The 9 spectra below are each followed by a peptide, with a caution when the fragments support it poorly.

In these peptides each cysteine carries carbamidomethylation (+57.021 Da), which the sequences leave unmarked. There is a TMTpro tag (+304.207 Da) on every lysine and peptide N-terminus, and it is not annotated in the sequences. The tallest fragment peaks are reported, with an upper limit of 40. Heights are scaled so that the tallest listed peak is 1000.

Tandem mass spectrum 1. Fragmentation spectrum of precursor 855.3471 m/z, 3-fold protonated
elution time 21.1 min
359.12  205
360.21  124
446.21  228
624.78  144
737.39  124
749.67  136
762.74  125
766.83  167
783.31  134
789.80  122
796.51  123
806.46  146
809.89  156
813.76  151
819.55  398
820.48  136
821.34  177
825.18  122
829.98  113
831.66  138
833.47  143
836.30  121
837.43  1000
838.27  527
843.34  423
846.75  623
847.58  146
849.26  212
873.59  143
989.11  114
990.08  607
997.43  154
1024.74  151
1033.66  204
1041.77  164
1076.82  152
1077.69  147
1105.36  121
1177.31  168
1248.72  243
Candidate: no confident match
Observed mass: 2563.019 Da

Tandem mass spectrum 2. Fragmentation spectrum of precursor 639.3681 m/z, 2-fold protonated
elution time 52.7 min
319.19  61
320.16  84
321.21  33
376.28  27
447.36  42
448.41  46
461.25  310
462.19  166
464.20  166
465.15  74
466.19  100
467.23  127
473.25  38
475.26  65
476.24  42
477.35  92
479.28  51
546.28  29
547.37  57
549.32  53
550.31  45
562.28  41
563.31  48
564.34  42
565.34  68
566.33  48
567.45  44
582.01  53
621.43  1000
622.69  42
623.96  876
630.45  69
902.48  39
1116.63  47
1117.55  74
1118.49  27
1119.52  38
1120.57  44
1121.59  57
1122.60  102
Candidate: unassigned
Observed mass: 1276.722 Da

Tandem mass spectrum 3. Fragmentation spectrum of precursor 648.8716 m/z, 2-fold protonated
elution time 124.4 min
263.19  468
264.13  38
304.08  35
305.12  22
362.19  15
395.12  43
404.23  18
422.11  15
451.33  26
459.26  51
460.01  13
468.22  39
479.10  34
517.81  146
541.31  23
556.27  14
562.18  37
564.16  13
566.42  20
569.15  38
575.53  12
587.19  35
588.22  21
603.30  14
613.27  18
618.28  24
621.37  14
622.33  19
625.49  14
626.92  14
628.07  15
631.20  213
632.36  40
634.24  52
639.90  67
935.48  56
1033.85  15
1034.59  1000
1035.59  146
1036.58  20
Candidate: no peptide assigned
Observed mass: 1295.729 Da

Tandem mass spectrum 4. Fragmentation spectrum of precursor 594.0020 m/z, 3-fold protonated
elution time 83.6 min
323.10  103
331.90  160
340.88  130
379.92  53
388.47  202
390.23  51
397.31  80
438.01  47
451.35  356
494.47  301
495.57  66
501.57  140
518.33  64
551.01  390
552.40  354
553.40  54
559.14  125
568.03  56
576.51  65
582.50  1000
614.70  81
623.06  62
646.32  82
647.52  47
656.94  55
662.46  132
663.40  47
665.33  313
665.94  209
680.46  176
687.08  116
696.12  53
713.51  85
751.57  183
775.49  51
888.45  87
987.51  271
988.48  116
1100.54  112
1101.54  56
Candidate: DFIQCFLTK
Match confidence: 0.45
Observed mass: 1778.984 Da
Identified fragments: 340.88 = b3++, 451.35 = y1, 551.01 = y6++, 552.40 = y2, 553.40 = y2 M+1, 614.70 = b7++, 662.46 = b3-H2O, 663.40 = b3-H2O M+1, 665.33 = b8++ or y3, 680.46 = b3, 1100.54 = y6, 1101.54 = y6 M+1

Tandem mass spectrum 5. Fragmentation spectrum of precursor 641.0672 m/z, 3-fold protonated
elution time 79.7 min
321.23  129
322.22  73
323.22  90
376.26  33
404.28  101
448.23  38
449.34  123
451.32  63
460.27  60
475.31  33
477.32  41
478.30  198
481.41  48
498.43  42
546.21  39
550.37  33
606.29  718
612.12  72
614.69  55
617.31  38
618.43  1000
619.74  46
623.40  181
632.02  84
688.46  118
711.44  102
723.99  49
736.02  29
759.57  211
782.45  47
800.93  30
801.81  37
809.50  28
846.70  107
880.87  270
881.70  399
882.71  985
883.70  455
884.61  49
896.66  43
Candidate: unassigned
Observed mass: 1920.180 Da

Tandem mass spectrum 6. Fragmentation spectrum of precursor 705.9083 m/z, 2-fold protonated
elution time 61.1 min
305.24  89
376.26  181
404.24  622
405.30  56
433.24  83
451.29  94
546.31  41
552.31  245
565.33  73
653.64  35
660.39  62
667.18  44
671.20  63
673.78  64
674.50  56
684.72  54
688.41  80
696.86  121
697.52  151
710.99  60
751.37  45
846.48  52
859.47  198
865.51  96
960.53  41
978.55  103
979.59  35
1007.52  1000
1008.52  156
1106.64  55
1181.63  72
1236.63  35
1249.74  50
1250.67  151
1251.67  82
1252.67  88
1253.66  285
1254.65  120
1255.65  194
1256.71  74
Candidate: VPNEDTK
Match confidence: 0.55
Observed mass: 1409.802 Da
Identified fragments: 376.26 = a1, 404.24 = b1, 405.30 = b1 M+1, 433.24 = y1-H2O, 451.29 = y1, 552.31 = y2, 696.86 = precursor-H2O++, 859.47 = b5, 960.53 = b6, 1007.52 = y6, 1008.52 = y6 M+1

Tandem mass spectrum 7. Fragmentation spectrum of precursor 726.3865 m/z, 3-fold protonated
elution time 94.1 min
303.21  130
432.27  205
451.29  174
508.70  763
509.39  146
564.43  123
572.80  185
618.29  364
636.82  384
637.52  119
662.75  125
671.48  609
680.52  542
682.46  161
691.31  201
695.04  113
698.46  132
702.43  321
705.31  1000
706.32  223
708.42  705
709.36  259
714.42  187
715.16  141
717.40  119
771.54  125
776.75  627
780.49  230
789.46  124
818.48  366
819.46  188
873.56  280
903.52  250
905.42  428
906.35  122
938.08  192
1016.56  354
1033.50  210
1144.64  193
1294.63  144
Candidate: unknown
Observed mass: 2176.138 Da

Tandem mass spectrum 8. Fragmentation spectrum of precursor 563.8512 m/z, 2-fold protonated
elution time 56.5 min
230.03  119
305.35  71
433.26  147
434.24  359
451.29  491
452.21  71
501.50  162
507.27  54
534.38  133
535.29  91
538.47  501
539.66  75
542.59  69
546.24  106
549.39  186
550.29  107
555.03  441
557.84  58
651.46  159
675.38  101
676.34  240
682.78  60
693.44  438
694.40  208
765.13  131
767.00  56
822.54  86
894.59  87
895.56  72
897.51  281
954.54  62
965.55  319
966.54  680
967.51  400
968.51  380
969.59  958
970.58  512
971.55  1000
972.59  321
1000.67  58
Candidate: none found
Observed mass: 1125.688 Da

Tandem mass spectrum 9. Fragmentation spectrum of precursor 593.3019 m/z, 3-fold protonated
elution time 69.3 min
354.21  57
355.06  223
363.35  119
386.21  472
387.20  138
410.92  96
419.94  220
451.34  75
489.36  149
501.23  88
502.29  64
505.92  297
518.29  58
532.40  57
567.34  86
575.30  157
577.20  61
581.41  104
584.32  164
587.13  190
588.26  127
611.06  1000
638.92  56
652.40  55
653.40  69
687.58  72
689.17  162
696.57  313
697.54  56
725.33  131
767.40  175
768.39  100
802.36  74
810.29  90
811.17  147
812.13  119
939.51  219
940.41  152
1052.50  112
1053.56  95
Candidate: not identified
Observed mass: 1776.884 Da

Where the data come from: The sample analysed here came from Homo sapiens. Biotin-labelled proteins captured on streptavidin magnetic beads, eluted by boiling, digested, TMT labelled, peptides fractionated; LC-MS/MS on Q Exactive Orbitrap. Experimental condition: strain: HEK293; material: streptavidin pulldown of cell lysate; extract: biotinylated proteins (BASU proximity labelling, streptavidin enrichment); mixed conditions: ZIKV sfRNA-BoxB or control RNA motif, Zika virus or mock infection. The peptides come from proteins digested with trypsin. MS/MS on Q Exactive HF, fragmentation by CID. Fragment tolerance: 0.5 m/z.